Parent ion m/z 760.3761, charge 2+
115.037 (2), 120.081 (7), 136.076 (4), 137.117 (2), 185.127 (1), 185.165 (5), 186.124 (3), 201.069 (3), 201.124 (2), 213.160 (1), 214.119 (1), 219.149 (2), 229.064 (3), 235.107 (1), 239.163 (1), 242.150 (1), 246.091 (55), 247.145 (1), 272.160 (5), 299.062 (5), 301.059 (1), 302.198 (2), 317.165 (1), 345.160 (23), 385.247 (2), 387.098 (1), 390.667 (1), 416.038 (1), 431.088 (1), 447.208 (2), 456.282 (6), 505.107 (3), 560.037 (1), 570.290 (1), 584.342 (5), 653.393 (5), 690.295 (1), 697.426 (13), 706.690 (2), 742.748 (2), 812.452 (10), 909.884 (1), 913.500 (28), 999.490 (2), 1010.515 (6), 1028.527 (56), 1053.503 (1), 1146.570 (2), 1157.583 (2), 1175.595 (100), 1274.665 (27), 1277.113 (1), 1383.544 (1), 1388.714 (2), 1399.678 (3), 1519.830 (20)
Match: MNVFDTDLQALSR[Label:13C(6)15N(4)]
Confidence: 0.99
Molecular formula: C58[13C]6H104N14[15N]4O22S
Monoisotopic mass: 1518.7376 Da
Mass error: +0.0 ppm
Matched intensity: 82%
Cleavages seen: 12 of 12
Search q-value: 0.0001
Protein's organism: Homo sapiens
Order not shown by the fragments: none
Fragment annotation:
- F immonium, 120.081
- y1, 185.127
- internal NV-28, 186.124
- internal LS, 201.124
- internal NV, 214.119
- internal VF-28, 219.149
- b2-17, 229.064
- internal LQ, 242.150
- b2, 246.091
- internal VF, 247.145
- y2, 272.160
- a3, 317.165
- b3, 345.160
- y3, 385.247
- y4, 456.282
- y5, 584.342
- b6-18, 690.295
- y6, 697.426
- y7, 812.452
- y8, 913.500
- y9-18, 1010.515
- y9, 1028.527
- y10-18, 1157.583
- y10, 1175.595
- y11, 1274.665
- y12, 1388.714

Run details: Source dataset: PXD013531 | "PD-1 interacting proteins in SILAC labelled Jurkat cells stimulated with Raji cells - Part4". organism=Homo sapiens. The sample: strain: Jurkat T cells with heavy-labelled Raji B cells; material: PD-1-OST affinity-purified complexes from cell lysate; extract: Strep-Tactin affinity purification. enzyme=trypsin. Instrument: Orbitrap Fusion Lumos. The peak lists were processed by MaxQuant, which moves fragments of known charge to their 1+ m/z.